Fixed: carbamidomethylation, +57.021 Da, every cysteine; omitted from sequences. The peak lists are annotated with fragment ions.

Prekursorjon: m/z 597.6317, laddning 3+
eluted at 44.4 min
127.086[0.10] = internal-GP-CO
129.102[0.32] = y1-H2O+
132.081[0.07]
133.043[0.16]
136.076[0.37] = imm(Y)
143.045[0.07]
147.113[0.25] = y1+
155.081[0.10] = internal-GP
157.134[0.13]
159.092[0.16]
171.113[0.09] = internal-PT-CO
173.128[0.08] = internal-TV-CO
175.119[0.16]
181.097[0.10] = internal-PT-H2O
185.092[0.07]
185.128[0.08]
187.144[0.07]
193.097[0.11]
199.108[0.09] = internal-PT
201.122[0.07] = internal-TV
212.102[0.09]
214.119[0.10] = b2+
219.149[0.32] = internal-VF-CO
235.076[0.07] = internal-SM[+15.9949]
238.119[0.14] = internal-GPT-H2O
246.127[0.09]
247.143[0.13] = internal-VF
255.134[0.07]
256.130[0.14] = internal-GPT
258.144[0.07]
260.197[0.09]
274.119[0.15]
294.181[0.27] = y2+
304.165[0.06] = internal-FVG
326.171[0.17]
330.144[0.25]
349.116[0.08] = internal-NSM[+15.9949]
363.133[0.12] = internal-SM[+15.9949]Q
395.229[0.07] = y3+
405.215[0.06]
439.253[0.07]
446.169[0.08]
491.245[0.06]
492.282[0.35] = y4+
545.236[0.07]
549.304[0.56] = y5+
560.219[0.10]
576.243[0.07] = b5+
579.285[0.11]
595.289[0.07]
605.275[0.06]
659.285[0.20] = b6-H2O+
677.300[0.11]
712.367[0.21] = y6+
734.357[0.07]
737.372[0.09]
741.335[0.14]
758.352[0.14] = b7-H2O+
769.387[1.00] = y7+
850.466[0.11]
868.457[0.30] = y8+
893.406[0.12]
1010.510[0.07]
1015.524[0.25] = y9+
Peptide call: VNSM[+15.9949]QTVFVGYGPTFK
ID confidence: very high
Calculated mass: 1789.8709 Da | Mass error: +1.3 ppm | Share of listed intensity explained: 64% | Bond coverage: 11 of 15 | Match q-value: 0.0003 | Neutral mass: 1789.873 Da

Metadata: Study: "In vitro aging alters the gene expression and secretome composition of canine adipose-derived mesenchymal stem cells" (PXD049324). In terms of species, the sample is from Canis lupus familiaris. Sample details: strain: adipose-derived mesenchymal stem cells; material: secretome (conditioned culture medium); health: healthy donor; medium: serum-free DMEM low glucose, 48 h; extract: TCA/deoxycholate protein precipitation, trypsin digest. Proteins were digested with trypsin. The mass spectrometer used for acquisition was Q Exactive Plus.